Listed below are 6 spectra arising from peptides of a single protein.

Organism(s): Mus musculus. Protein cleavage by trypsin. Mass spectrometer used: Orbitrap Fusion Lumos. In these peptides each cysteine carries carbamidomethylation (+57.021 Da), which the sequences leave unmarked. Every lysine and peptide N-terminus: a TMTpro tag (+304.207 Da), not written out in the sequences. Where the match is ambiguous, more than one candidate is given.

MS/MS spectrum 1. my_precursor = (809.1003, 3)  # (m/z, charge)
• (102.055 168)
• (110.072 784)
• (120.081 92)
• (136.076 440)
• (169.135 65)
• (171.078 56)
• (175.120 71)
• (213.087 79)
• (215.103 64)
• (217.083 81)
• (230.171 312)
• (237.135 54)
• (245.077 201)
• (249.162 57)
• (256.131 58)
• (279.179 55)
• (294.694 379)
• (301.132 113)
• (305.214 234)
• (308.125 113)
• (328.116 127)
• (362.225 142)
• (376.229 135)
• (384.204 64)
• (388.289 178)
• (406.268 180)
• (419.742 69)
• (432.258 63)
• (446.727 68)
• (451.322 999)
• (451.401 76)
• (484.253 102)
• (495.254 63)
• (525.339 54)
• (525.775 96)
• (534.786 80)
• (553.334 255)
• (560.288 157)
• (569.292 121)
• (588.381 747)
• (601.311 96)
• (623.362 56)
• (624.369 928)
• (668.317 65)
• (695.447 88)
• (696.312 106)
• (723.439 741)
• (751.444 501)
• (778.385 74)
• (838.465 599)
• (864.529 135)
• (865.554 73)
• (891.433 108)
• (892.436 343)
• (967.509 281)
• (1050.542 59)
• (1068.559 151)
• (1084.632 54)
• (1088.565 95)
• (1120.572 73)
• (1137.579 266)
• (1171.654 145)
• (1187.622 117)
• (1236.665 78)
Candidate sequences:
1. TFAVDETSVSGYIYHK, fairly confident
Fragment ions:
- Imm-E, 102.055
- Imm-H, 110.072
- Imm-F, 120.081
- Imm-Y, 136.076
- internal VD, 215.103
- internal DE-CO, 217.083
- internal DE, 245.077
- y2++, 294.694
- internal YH, 301.132
- cleaved tag, 305.214
- internal SGY, 308.125
- y3++, 376.229
- b1+, 406.268
- y1+, 451.322
- a2+, 525.339
- b2+, 553.334
- y2+, 588.381
- b3+, 624.369
- a4+, 695.447
- b4+, 723.439
- y3+, 751.444
- b5+, 838.465
- y4+, 864.529
- b6+, 967.509
- b7-H2O+, 1050.542
- b7+, 1068.559
- b8-H2O+, 1137.579
- y7+, 1171.654

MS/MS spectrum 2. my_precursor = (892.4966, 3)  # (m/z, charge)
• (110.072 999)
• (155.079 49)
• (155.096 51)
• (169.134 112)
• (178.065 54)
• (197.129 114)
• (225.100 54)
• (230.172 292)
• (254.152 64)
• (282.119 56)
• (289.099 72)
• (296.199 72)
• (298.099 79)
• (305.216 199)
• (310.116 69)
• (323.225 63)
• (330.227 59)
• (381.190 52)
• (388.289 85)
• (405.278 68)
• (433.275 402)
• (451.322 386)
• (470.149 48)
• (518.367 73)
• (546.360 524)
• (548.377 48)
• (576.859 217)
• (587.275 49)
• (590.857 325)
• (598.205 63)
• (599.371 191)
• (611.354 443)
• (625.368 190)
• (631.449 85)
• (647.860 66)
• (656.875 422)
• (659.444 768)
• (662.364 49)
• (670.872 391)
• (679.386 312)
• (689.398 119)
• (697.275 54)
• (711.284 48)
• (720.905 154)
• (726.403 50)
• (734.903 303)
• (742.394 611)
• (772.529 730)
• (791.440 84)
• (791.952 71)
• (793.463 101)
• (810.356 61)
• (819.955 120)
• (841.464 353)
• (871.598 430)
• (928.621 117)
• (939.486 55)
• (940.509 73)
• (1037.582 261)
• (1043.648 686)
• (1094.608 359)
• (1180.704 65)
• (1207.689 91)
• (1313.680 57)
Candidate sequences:
1. QLILVGDHCQLGPVVMCK, confident
Fragment ions:
- Imm-H, 110.072
- internal PV-CO, 169.134
- internal PV, 197.129
- internal GPV, 254.152
- internal CQ, 289.099
- internal PVV, 296.199
- internal HC, 298.099
- cleaved tag, 305.216
- internal GDH, 310.116
- a1+, 405.278
- b1+, 433.275
- y1+, 451.322
- internal GDHC, 470.149
- a2+, 518.367
- b2+, 546.360
- internal PVVMC, 587.275
- b8++, 590.857
- y2+, 611.354
- a3+, 631.449
- b3+, 659.444
- b9-NH3++, 662.364
- b9++, 670.872
- b10++, 734.903
- y3+, 742.394
- b4+, 772.529
- b11++, 791.440
- b12++, 819.955
- y4+, 841.464
- b5+, 871.598
- b6+, 928.621
- y6+, 1037.582
- b7+, 1043.648
- y7+, 1094.608
- b8+, 1180.704
- y8+, 1207.689

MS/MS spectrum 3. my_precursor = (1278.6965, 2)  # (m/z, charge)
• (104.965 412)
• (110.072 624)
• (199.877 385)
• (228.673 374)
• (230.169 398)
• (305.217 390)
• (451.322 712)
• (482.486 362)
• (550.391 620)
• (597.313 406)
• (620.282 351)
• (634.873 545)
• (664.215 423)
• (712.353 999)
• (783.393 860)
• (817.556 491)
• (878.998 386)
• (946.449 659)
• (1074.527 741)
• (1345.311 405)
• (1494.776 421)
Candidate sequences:
1. YEDAYQYQNIFGPLVK, confident
Fragment ions:
- cleaved tag, 305.217
- y1+, 451.322
- y2+, 550.391
- b2+, 597.313
- b3+, 712.353
- b4+, 783.393
- y5+, 817.556
- y12-NH3++, 878.998
- b5+, 946.449
- b6+, 1074.527

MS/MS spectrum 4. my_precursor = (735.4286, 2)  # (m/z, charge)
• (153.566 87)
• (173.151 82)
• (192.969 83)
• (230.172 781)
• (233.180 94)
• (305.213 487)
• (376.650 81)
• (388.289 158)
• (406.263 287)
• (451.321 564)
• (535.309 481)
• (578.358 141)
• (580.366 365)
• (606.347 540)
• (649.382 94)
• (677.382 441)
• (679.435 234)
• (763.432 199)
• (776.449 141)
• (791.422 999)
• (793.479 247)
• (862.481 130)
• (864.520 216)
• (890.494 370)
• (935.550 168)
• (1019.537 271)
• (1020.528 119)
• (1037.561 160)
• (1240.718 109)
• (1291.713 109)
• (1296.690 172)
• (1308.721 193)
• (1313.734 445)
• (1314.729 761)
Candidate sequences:
1. TEAANVEK, confident
Fragment ions:
- cleaved tag, 305.213
- b1+, 406.263
- y1+, 451.321
- b2+, 535.309
- a3+, 578.358
- y2+, 580.366
- b3+, 606.347
- b4+, 677.382
- y3+, 679.435
- a5+, 763.432
- y4-NH3+, 776.449
- b5+, 791.422
- y4+, 793.479
- y5+, 864.520
- b6+, 890.494
- y6+, 935.550
- b7+, 1019.537

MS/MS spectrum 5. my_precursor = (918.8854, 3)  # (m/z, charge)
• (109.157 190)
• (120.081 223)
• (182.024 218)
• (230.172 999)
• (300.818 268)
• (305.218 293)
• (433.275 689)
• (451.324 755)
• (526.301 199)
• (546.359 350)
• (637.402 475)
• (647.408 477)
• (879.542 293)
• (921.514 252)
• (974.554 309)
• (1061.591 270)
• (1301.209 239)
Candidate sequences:
1. QITAQQINKLEELWK, confident
Fragment ions:
- cleaved tag, 305.218
- b1+, 433.275
- y1+, 451.324
- b2+, 546.359
- y2+, 637.402
- b3+, 647.408
- b6+, 974.554

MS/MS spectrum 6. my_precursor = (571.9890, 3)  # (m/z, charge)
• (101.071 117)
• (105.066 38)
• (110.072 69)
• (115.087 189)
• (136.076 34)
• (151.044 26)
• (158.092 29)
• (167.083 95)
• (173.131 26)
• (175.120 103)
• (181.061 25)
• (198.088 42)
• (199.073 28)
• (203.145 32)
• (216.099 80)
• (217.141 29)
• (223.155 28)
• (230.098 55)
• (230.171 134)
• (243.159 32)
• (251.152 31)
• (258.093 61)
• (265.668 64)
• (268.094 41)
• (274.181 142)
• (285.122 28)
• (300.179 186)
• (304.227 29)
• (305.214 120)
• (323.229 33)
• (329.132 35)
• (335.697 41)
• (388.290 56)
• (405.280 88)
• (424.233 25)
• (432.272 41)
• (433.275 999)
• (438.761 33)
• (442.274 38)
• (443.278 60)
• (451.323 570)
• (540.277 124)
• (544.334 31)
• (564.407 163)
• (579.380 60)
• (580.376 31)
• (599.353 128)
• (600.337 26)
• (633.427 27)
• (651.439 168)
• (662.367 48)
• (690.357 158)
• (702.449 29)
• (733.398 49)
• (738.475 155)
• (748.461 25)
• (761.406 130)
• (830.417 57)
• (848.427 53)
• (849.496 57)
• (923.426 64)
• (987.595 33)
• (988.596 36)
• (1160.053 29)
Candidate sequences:
1. QPCASQSSLK, confident
Fragment ions:
- Imm-Q, 101.071
- internal SQ-H2O, 198.088
- internal SQ, 216.099
- internal PC-CO, 230.098
- internal PC, 258.093
- cleaved tag, 305.214
- internal PCA, 329.132
- a1+, 405.280
- b1+, 433.275
- y1+, 451.323
- y2+, 564.407
- y3-H2O+, 633.427
- y3+, 651.439
- a3+, 662.367
- b3+, 690.357
- a4+, 733.398
- y4+, 738.475
- b4+, 761.406
- b5-H2O+, 830.417
- b5+, 848.427
- y5-NH3+, 849.496

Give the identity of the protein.
Regulator of nonsense transcripts 1 (Upf1, Q9EPU0).

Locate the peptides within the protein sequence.
QPCASQSSLK (206-215), QITAQQINKLEELWK (251-265), YEDAYQYQNIFGPLVK (291-306), TFAVDETSVSGYIYHK (435-450), QLILVGDHCQLGPVVMCK (662-679), TEAANVEK (774-781).

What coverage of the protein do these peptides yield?
The coverage comes to 83 of 1124 residues, or 7%.